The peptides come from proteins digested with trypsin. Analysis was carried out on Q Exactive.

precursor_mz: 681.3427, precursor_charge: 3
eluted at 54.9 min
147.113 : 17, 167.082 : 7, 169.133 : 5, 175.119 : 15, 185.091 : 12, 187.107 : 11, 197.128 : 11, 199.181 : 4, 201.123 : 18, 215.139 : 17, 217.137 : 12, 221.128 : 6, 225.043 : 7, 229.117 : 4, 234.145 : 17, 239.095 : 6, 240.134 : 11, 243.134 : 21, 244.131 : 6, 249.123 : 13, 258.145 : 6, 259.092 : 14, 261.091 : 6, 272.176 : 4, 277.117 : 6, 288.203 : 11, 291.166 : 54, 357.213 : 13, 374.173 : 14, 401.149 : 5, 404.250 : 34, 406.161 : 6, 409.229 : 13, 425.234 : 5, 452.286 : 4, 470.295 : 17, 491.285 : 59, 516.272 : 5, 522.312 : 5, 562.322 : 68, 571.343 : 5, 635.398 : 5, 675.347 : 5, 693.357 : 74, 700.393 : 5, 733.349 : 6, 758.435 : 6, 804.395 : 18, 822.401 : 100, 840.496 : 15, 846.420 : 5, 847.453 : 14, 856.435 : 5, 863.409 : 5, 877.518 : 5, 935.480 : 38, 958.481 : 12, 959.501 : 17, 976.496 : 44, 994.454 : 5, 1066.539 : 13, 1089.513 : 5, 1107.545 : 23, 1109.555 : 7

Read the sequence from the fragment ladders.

Precursor record: m/z 681.3427 | charge 3+ | neutral mass 2041.006 Da.

y series, C-terminal residue first, counted from water plus a proton (19.018):
y1 147.113: +128.095 = K
y2 234.145: +87.032 = S
y3 291.166: +57.021 = G
y4 404.250: +113.084 = L/I
y5 491.285: +87.035 = S
y6 562.322: +71.037 = A
y7 693.357: +131.035 = M
y8 822.401: +129.044 = E
y9 935.480: +113.079 = L/I
y10 1066.539: +131.059 = M
Interval from the last y ion to the full peptide (MH+): 975.47 = an unread stretch

b-ion series, N-terminus onward, starting at 1.007 (a proton):
b2 229.117: +228.110 = perhaps D + L/I, or E + V, or M + P (order unknown)
b3 357.213: +128.096 = K
b4 470.295: +113.082 = L/I
b5 571.343: +101.048 = T
b7 847.453: +276.110 = perhaps E + F (order unknown)
b8 976.496: +129.043 = E
b9 1107.545: +131.049 = M

These steps get as far as [228.110 Da]KLT[276.110 Da]EMLEMASLGSK, leaving the gaps open. I and L are not distinguished.

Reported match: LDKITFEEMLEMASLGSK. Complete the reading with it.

The gap of 228.110 is LD, calculated 228.111.
The gap of 276.110 is FE, calculated 276.111.
Total: 2041.011 Da calculated, 2041.006 Da from the precursor.

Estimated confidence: secure, 99%
Ion assignments: [(147.113, "y1"), (197.128, "internal IT-H2O"), (201.123, "a2"), (215.139, "internal IT"), (221.128, "internal TF-CO"), (229.117, "b2"), (234.145, "y2"), (240.134, "internal SLG-H2O"), (243.134, "internal LE"), (244.131, "internal DK"), (249.123, "internal TF"), (258.145, "internal SLG"), (259.092, "internal EE"), (261.091, "internal EM"), (277.117, "internal FE"), (291.166, "y3"), (357.213, "b3"), (374.173, "internal EML"), (404.250, "y4"), (406.161, "internal FEE"), (452.286, "b4-H2O"), (470.295, "b4"), (491.285, "y5"), (562.322, "y6"), (571.343, "b5"), (675.347, "b11 2+"), (693.357, "y7"), (700.393, "b6-H2O"), (804.395, "y8-H2O"), (822.401, "y8"), (847.453, "b7"), (935.480, "y9"), (958.481, "b8-H2O"), (976.496, "b8"), (1066.539, "y10"), (1089.513, "b9-H2O"), (1107.545, "b9")]